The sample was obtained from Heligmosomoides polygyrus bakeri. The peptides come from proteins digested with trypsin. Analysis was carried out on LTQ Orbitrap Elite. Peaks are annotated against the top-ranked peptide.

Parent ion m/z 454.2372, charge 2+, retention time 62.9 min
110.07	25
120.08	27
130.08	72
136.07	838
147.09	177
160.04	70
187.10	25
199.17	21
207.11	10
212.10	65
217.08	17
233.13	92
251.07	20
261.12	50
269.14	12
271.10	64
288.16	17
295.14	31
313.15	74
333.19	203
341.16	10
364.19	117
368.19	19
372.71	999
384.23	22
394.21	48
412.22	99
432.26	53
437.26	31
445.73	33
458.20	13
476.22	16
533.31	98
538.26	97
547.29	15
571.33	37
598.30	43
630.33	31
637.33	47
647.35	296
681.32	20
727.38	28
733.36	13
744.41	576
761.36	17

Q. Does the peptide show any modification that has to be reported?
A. No modification to report.

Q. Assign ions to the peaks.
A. 136.07 = immonium Y | 212.10 = internal-PN | 233.13 = a2 | 261.12 = b2 | 295.14 = internal-PNT-H2O | 313.15 = internal-PNT | 333.19 = y2 | 364.19 = y6-NH3++ | 372.71 = y6++ | 412.22 = internal-PNTV | 432.26 = y3 | 445.73 = precursor-NH3++ | 458.20 = b4-H2O | 476.22 = b4 | 533.31 = y4 | 598.30 = internal-PNTVW | 630.33 = y5-NH3 | 647.35 = y5 | 727.38 = y6-NH3 | 733.36 = a6 | 744.41 = y6 | 761.36 = b6

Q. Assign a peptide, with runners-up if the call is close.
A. YPNTVWK
Conf.: 99%
Alternatives: -

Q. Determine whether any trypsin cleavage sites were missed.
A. Zero missed sites.

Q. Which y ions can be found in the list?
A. y2, y3, y4, y5 and y6.

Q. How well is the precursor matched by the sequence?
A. Using the theoretical m/z of 454.2373, one obtains an error of -0.1 ppm.

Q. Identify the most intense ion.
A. The peak at m/z 372.71 is the ion y6++, which here means the last 6 residues (PNTVWK), charge 2+.